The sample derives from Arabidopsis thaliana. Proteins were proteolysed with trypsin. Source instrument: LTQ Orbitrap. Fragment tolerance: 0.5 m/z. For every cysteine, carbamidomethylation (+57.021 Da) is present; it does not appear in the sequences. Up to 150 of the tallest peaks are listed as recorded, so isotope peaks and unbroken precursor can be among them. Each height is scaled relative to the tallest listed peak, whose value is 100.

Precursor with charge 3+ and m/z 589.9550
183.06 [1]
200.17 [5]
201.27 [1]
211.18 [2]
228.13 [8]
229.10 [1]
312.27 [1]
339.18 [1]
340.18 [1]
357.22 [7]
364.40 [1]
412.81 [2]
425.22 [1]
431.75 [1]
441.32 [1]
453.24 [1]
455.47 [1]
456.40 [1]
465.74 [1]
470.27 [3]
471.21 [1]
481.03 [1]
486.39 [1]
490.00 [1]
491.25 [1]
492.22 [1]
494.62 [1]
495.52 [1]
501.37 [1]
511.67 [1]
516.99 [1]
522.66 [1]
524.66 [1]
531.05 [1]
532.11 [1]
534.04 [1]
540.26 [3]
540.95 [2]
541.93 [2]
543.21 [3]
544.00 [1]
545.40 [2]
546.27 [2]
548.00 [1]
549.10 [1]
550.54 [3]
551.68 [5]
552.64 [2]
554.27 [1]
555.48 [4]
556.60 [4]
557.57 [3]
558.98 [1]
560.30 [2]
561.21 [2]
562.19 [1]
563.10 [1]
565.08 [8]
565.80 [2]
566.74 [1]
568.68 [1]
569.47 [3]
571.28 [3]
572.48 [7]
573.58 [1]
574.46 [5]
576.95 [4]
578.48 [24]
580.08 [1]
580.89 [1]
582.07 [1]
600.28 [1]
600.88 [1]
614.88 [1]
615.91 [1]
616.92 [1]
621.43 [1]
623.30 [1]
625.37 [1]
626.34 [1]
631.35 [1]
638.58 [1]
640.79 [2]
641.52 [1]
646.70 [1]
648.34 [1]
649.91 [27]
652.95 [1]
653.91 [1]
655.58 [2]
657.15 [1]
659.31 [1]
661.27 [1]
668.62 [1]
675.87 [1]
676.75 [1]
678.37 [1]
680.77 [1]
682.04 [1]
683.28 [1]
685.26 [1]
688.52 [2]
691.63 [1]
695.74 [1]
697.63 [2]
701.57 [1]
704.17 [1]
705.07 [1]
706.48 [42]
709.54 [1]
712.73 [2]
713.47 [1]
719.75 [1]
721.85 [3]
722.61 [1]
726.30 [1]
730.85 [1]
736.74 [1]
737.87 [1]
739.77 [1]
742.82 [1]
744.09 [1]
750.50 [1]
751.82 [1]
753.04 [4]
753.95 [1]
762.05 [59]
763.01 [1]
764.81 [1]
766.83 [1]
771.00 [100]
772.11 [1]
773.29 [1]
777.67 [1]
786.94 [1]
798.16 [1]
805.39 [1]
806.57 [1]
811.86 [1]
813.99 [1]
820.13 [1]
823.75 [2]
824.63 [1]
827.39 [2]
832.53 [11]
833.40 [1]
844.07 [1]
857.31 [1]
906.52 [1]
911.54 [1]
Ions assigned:
* 560.30 = y(5)
* 649.91 = y(12)++
* 706.48 = y(13)++
* 771.00 = y(14)++
* 827.39 = y(15)++
* 228.13 = b(2)
* 357.22 = b(3)
* 470.27 = b(4)
* 569.47 = b(5)
* 561.21 = b(10)++
* 721.85 = y(14)-H3PO4++
* 200.17 = a(2)
* 762.05 = y(14)-H2O++ or b(15)-H3PO4++
* 471.21 = b(4) 13C
Ranking: {"NLEIVNSSS[+79.9663]PSSPTKK": 0.45, "NLEIVNSSSPSS[+79.9663]PTKK": 0.20, "NLEIVNSSSPS[+79.9663]SPTKK": 0.15, "NLEIVNS[+79.9663]SSPSSPTKK": 0.10}
Measured neutral mass: 1766.843 Da